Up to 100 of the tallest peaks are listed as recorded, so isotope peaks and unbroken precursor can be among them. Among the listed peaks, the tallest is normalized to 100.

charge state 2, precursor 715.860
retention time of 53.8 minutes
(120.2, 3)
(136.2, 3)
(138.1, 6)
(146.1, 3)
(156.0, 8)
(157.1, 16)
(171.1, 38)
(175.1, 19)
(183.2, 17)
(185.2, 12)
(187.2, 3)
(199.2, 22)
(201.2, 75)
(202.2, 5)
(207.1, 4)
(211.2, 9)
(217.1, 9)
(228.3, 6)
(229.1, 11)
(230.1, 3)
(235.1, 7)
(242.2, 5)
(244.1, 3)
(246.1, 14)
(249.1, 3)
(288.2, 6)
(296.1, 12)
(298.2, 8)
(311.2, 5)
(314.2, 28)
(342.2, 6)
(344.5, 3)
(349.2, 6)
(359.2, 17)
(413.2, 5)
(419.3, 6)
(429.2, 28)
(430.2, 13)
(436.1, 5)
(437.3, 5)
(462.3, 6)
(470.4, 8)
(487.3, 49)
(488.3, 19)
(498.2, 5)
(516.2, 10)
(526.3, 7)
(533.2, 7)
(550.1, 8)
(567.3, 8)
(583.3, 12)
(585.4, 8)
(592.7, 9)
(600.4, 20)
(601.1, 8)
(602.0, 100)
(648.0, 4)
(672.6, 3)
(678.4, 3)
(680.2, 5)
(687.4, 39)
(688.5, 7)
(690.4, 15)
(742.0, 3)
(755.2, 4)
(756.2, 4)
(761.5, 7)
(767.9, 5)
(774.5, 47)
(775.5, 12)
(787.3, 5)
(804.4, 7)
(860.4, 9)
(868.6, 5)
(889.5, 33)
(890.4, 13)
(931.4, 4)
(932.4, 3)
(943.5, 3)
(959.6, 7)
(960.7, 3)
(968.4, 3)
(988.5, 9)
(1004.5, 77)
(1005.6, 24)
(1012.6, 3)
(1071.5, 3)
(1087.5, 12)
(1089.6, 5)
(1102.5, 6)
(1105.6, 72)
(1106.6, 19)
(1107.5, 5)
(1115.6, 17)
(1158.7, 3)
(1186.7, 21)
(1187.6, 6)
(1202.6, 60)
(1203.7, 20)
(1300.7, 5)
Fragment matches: y1 175.1, y2 246.1, y3 359.2, y5 487.3, y6 600.4, y7 687.4, y8 774.5, y9 889.5, y10 1004.5, y11 1105.6, y12 1202.6, y12(2+) 602.0, b2 229.1, y1-H2O 157.1, y3-NH3 342.2, y4-NH3 413.2, y5-NH3 470.4, y6-NH3 583.3, y11-H2O 1087.5, b2-H2O 211.2, a2 201.2, a3 298.2, y5+i 488.3, y7+i 688.5, y8+i 775.5, y9+i 890.4, y10+i 1005.6, y11+i 1106.6, y12+i 1203.7
Ranking:
1) EVPTDDSSLGALAR: almost certain, 99%
Modifications: none | Calculated mass: 1429.7049 Da | Intensity explained: 60% | Cleavages seen: 11 of 13 | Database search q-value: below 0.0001 | Observed mass: 1429.705 Da | Stretches of unproven order: E1-V2, G10-A11

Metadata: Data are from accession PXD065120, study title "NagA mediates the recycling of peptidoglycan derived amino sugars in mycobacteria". The sample derives from Mycolicibacterium smegmatis. Sample details: material: whole cells; medium: Middlebrook 7H9; time: mid-exponential phase (OD600 0.8); genotype: wild type. Proteolysis was carried out with trypsin. Which instrument? Orbitrap Fusion. Fragment m/z values are accurate only to about 0.5.